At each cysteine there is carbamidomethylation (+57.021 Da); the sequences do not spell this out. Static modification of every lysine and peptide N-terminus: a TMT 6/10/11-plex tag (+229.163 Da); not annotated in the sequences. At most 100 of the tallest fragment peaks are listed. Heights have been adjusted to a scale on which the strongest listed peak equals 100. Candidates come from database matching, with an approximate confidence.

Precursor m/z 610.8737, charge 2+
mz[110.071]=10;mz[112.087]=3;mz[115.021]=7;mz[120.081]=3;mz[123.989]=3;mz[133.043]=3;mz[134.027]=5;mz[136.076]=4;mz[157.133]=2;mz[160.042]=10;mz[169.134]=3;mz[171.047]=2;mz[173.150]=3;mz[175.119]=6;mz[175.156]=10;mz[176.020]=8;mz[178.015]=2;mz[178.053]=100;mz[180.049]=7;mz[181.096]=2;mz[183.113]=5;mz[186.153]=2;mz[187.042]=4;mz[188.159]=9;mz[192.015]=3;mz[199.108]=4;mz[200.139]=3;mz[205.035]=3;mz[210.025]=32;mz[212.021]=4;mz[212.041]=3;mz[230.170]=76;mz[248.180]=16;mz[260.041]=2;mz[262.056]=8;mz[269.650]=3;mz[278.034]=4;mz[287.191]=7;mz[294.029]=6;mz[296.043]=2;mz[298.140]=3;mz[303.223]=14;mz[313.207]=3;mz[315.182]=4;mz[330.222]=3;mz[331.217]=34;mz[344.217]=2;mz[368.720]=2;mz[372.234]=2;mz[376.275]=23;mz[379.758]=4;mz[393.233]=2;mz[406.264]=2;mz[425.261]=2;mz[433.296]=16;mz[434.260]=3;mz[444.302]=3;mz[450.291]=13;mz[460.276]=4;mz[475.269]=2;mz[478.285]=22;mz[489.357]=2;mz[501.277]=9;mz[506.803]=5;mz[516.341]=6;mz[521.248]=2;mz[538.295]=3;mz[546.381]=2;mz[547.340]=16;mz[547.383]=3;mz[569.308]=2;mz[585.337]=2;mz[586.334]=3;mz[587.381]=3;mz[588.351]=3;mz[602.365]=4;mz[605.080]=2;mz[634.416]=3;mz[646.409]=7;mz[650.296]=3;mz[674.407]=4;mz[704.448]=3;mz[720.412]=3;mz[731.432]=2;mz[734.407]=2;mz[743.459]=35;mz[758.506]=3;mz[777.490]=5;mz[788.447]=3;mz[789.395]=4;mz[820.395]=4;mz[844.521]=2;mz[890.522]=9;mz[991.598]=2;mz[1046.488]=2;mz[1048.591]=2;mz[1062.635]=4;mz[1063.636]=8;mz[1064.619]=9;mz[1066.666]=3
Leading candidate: TFPVNGK
Reliability: 0.99
Alternative assignments: none
Elemental formula: C51[13C]8H95N11[15N]2O14; Theoretical neutral mass: 1219.7331 Da; Mass error: -0.2 ppm; Order not fixed by the main ion series: none
Interpreted peaks: 230.170 = intact tag; 743.459 = y5; 331.217 = b1; 376.275 = y1; 478.285 = b2; 433.296 = y2; 547.340 = y3; 303.223 = a1; 450.291 = a2; 890.522 = y6; 646.409 = y4; 674.407 = b4; 460.276 = b2-H2O; 602.365 = precursor-NH3^2; 788.447 = b5; 120.081 = immonium F; 372.234 = y5^2

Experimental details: Proteins were subjected to digestion with trypsin.